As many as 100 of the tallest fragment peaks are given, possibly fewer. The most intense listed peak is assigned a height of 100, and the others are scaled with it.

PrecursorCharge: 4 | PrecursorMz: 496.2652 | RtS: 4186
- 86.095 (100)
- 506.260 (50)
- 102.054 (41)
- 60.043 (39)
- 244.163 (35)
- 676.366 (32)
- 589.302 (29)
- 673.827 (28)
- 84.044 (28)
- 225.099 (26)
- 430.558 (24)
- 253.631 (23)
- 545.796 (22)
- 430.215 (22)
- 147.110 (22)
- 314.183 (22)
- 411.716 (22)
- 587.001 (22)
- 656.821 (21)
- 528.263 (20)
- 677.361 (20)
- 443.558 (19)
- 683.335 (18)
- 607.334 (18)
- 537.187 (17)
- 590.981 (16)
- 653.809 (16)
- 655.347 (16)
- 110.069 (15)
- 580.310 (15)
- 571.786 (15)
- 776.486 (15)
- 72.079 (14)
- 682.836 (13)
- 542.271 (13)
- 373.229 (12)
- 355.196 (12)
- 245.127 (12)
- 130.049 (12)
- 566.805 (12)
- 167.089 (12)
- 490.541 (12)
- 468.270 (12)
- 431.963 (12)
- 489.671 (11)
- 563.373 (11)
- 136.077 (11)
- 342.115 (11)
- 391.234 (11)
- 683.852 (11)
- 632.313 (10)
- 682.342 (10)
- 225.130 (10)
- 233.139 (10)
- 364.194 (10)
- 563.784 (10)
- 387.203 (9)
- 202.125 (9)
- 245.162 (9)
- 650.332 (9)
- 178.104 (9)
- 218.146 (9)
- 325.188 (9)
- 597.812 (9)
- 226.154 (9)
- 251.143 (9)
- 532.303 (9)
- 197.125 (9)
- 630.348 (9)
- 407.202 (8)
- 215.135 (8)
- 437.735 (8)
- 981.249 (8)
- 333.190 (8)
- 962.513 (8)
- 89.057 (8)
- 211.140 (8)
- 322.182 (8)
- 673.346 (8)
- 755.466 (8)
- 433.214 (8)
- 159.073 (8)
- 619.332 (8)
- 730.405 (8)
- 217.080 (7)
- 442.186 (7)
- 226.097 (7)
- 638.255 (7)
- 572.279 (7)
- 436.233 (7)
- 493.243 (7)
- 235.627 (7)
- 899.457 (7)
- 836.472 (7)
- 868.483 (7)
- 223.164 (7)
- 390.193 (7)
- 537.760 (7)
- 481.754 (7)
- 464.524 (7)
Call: SHGFLLGHLQSEGLDFPK
Posterior probability: 90%
PTMs: none; Chemical formula: C91H136N24O26; Precursor mass error: +13.1 ppm; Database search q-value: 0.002; Protein match: Acetohydroxy-acid reductoisomerase (L484_004803, W9R9X3); Location: 211-228; Termini: one end was not made by the enzyme; Order taken from the database: S1-H2, G3-L5, G7-L9
Fragment annotation:
86.095  immonium L/I
506.260  y4
102.054  immonium E
60.043  a1
244.163  y2
676.366  y6
589.302  b11^2+
673.827  b13-17^2+
84.044  immonium E-18
225.099  b2
253.631  y4^2+
545.796  b10^2+
147.110  y1
655.347  b6
110.069  immonium H
580.310  b11-18^2+
542.271  b5
391.234  y3
682.342  b13^2+
364.194  b10^3+
226.154  y2-18
962.513  b9
673.346  b13-18^2+
619.332  y5
481.754  b9^2+

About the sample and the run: Derived from Morus alba. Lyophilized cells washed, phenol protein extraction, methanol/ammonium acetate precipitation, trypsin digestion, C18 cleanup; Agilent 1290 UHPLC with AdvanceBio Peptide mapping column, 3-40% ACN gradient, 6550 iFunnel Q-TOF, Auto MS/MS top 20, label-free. Recorded for this sample: material: suspension culture cells; extract: total protein, phenol extraction, tryptic digest; time: 48 h. The enzyme used for digestion was trypsin. Data were collected with CID fragmentation on 6550 iFunnel Q-TOF LC/MS.